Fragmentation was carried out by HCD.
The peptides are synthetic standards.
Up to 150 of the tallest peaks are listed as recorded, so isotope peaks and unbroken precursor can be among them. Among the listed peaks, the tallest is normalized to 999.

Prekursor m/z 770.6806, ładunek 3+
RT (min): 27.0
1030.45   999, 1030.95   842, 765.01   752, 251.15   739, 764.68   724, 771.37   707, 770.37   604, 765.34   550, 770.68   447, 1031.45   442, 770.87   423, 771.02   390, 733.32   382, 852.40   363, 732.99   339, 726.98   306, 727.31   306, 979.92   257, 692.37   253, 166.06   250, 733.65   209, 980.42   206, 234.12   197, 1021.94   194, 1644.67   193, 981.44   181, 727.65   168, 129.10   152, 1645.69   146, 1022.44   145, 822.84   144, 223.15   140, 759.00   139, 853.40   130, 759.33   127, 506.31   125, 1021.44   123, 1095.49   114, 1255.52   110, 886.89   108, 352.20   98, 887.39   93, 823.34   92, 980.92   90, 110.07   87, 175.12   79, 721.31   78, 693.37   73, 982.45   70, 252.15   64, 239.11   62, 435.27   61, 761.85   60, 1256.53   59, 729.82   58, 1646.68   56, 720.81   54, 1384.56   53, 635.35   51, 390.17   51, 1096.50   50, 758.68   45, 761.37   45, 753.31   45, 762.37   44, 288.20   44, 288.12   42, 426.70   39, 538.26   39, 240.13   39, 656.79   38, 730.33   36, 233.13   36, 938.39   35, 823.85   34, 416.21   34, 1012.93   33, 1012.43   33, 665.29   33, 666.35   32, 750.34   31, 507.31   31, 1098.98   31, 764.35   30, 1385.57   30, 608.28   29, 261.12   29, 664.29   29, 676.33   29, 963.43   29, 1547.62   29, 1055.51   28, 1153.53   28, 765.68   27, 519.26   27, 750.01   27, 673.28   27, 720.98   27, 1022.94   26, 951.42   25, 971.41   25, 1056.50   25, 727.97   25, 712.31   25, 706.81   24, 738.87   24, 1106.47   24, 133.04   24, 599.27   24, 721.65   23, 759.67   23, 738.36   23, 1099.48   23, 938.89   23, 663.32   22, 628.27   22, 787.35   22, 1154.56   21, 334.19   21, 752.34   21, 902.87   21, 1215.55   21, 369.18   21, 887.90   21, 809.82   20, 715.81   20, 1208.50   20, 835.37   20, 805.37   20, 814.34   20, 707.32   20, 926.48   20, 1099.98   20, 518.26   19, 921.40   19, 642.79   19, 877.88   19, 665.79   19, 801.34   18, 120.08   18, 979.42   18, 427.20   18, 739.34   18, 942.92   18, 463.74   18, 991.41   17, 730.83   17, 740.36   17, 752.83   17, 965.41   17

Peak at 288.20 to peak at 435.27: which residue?
Between the peaks lies a gap of 147.07, matching phenylalanine (F), for which the residue mass is 147.07.

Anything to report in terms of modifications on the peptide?
Yes, the peptide is modified: carbamidomethylation on C10 and carbamidomethylation on C13.

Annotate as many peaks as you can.
175.12 = y1; 288.20 = y2; 435.27 = y3; 506.31 = y4; 635.35 = y5; 692.37 = y6; 852.40 = y7; 426.70 = y7^2; 981.44 = y8; 1095.49 = y9; 1255.52 = y10; 628.27 = y10^2; 1384.56 = y11; 1547.62 = y12; 1644.67 = y13; 822.84 = y13^2; 886.89 = y14^2; 951.42 = y15^2; 979.92 = y16^2; 1030.45 = y17^2; 1098.98 = y18^2; 732.99 = y18^3; 251.15 = b2; 352.20 = b3; 538.26 = b5; 666.35 = b6; 926.48 = b8; 463.74 = b8^2; 1055.51 = b9; 1215.55 = b10; 608.28 = b10^2; 665.29 = b11^2; 729.82 = b12^2; 902.87 = b15^2; 938.39 = b16^2; 835.37 = y7-NH3; 963.43 = y8-H2O; 877.88 = y14-H2O^2; 971.41 = y16-NH3^2; 1021.44 = y17-H2O^2; 1021.94 = y17-NH3^2; 334.19 = b3-H2O; 519.26 = b9-H2O^2; 599.27 = b10-H2O^2; 656.79 = b11-NH3^2; 720.81 = b12-H2O^2; 721.31 = b12-NH3^2; 223.15 = a2; 764.68 = prec-H2O^3; 770.68 = prec^3; 233.13 = int(PY-CO); 239.11 = int(HT); 261.12 = int(PY); 288.12 = int(TGE); 390.17 = int(PYE); 416.21 = int(TGEK); 518.26 = int(EKPY); 110.07 = H immonium; 120.08 = F immonium; 133.04 = C(cam) immonium; 252.15 = b2+i; 507.31 = y4+i; 665.79 = b11^2+i; 693.37 = y6+i; 733.32 = y18^3+i; 733.65 = y18^3+2i; 765.01 = prec-H2O^3+i; 765.34 = prec-H2O^3+2i; 765.68 = prec-H2O^3+3i; 771.02 = prec^3+i; 823.34 = y13^2+i; 823.85 = y13^2+2i; 853.40 = y7+i; 887.39 = y14^2+i; 938.89 = b16^2+i; 980.42 = y16^2+i; 980.92 = y16^2+2i; 982.45 = y8+i; 1022.44 = y17-NH3^2+i; 1022.94 = y17-NH3^2+2i; 1030.95 = y17^2+i; 1031.45 = y17^2+2i; 1096.50 = y9+i; 1099.48 = y18^2+i; 1099.98 = y18^2+2i; 1256.53 = y10+i; 1385.57 = y11+i

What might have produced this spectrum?
IHTGEKPYEC(cam)NEC(cam)GEAFIR (firm)